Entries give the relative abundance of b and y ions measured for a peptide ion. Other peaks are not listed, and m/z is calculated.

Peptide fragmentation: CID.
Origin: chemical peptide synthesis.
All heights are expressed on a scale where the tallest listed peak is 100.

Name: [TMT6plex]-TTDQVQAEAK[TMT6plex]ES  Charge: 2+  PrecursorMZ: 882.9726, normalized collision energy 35
331.218 [3] "b1", 432.266 [12] "b2", 496.267 [3] "y7²⁺", 547.292 [93] "b3"
592.350 [19] "y3", 609.830 [4] "y9²⁺", 663.387 [49] "y4", 667.344 [1] "y10²⁺"
675.351 [25] "b4", 717.867 [9] "y11²⁺", 765.930 [68] "b10²⁺", 774.419 [40] "b5"
792.430 [27] "y5", 830.451 [100] "b11²⁺", 863.467 [28] "y6", 902.478 [18] "b6"
973.515 [23] "b7", 991.526 [23] "y7", 1090.594 [15] "y8", 1102.558 [35] "b8"
1173.595 [16] "b9", 1218.653 [55] "y9", 1333.680 [7] "y10", 1434.727 [9] "y11"

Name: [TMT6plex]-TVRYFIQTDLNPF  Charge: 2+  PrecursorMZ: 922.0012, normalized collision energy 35
263.139 [2] "y2", 377.182 [2] "y3", 430.286 [1] "b2", 490.266 [4] "y4"
569.335 [3] "b7²⁺", 586.387 [1] "b3", 619.858 [3] "b8²⁺", 677.372 [54] "b9²⁺"
706.341 [1] "y6", 707.362 [1] "y11²⁺", 733.914 [16] "b10²⁺", 749.451 [3] "b4"
756.896 [2] "y12²⁺", 790.935 [100] "b11²⁺", 834.399 [3] "y7", 839.462 [10] "b12²⁺"
896.519 [4] "b5", 1009.603 [5] "b6", 1137.662 [4] "b7", 1238.709 [2] "b8"
1353.736 [5] "b9", 1466.820 [4] "b10", 1580.863 [13] "b11"

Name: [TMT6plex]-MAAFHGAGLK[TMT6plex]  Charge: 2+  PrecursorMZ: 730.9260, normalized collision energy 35
361.211 [23] "b1", 376.276 [35] "y1", 406.253 [1] "y6²⁺", 432.248 [40] "b2"
458.239 [4] "b7²⁺", 479.787 [1] "y7²⁺", 486.750 [4] "b8²⁺", 489.360 [27] "y2"
503.285 [49] "b3", 515.306 [4] "y8²⁺", 543.292 [6] "b9²⁺", 546.381 [34] "y3"
550.824 [4] "y9²⁺", 617.418 [24] "y4", 650.353 [61] "b4", 674.440 [100] "y5"
787.412 [44] "b5", 811.499 [71] "y6", 844.434 [19] "b6", 915.471 [19] "b7"
958.567 [33] "y7", 972.492 [22] "b8", 1029.604 [24] "y8", 1085.576 [19] "b9"
1100.641 [23] "y9"

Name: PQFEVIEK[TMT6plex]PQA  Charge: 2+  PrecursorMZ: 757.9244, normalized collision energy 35
226.119 [7] "b2", 315.166 [43] "y3", 373.187 [8] "b3", 401.237 [6] "y5²⁺"
502.230 [12] "b4", 571.835 [8] "y8²⁺", 601.298 [81] "b5", 645.369 [39] "y9²⁺"
649.371 [8] "b9²⁺", 672.424 [31] "y4", 709.398 [6] "y10²⁺", 713.401 [57] "b10²⁺"
714.382 [45] "b6", 801.467 [40] "y5", 843.425 [13] "b7", 914.551 [36] "y6"
1013.619 [11] "y7", 1142.662 [8] "y8", 1200.683 [100] "b8", 1289.730 [12] "y9"

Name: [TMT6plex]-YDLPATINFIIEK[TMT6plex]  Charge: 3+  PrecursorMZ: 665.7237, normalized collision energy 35
309.705 [2] "y3²⁺", 376.276 [64] "y1", 439.781 [4] "y5²⁺", 496.803 [6] "y6²⁺"
505.318 [81] "y2", 508.260 [2] "b2", 553.345 [9] "y7²⁺", 603.868 [4] "y8²⁺"
618.402 [100] "y3", 621.345 [19] "b3", 639.387 [4] "y9²⁺", 731.486 [36] "y4"
744.455 [6] "y11²⁺", 789.434 [11] "b5", 801.969 [4] "y12²⁺", 878.555 [9] "y5"
890.482 [11] "b6", 992.598 [6] "y6", 1003.566 [13] "b7", 1117.609 [4] "b8"
1264.677 [4] "b9"

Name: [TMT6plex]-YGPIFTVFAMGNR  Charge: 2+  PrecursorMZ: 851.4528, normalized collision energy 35
289.162 [1] "y2", 346.183 [5] "y3", 393.234 [36] "b1", 450.255 [35] "b2"
477.224 [6] "y4", 547.308 [3] "b3", 548.261 [12] "y5", 660.392 [31] "b4"
695.329 [22] "y6", 794.398 [14] "y7", 807.460 [26] "b5", 895.445 [28] "y8"
908.508 [21] "b6", 1007.576 [28] "b7", 1042.514 [36] "y9", 1154.645 [22] "b8"
1155.598 [13] "y10", 1225.682 [23] "b9", 1252.651 [49] "y11", 1309.672 [100] "y12"
1356.722 [12] "b10", 1413.744 [3] "b11", 1527.787 [11] "b12"

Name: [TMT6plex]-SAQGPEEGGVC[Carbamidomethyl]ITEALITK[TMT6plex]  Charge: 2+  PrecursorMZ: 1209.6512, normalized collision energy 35
376.276 [33] "y1", 388.239 [16] "b2", 477.323 [82] "y2", 516.298 [62] "b3"
573.319 [40] "b4", 590.407 [60] "y3", 670.372 [4] "b5", 703.492 [36] "y4"
717.415 [2] "y11²⁺", 774.529 [67] "y5", 799.415 [56] "b6", 903.571 [27] "y6"
923.495 [7] "y15²⁺", 928.457 [100] "b7", 952.006 [7] "y16²⁺", 985.479 [31] "b8"
1004.619 [56] "y7", 1016.035 [4] "y17²⁺", 1042.500 [33] "b9", 1051.554 [9] "y18²⁺"
1117.703 [22] "y8", 1141.569 [73] "b10", 1277.734 [71] "y9", 1301.599 [27] "b11"
1376.802 [13] "y10", 1414.683 [33] "b12", 1433.823 [24] "y11", 1490.845 [100] "y12"
1515.731 [16] "b13", 1619.888 [38] "y13", 1644.774 [47] "b14", 1715.811 [29] "b15"
1748.930 [4] "y14", 1828.895 [47] "b16", 1845.983 [27] "y15", 1903.004 [40] "y16"
1941.979 [47] "b17"

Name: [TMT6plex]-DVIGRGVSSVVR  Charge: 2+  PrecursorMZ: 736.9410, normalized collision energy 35
345.197 [6] "b1", 444.266 [4] "b2", 458.770 [1] "y9²⁺", 460.288 [1] "y4"
515.312 [1] "y10²⁺", 547.320 [3] "y5", 550.817 [2] "b9²⁺", 557.350 [4] "b3"
564.846 [100] "y11²⁺", 600.351 [7] "b10²⁺", 646.388 [2] "y6", 649.885 [14] "b11²⁺"
703.410 [9] "y7", 770.472 [3] "b5", 916.532 [2] "y9", 926.562 [2] "b7"
1013.594 [1] "b8", 1029.616 [1] "y10", 1128.685 [3] "y11", 1199.695 [3] "b10"
1298.763 [13] "b11"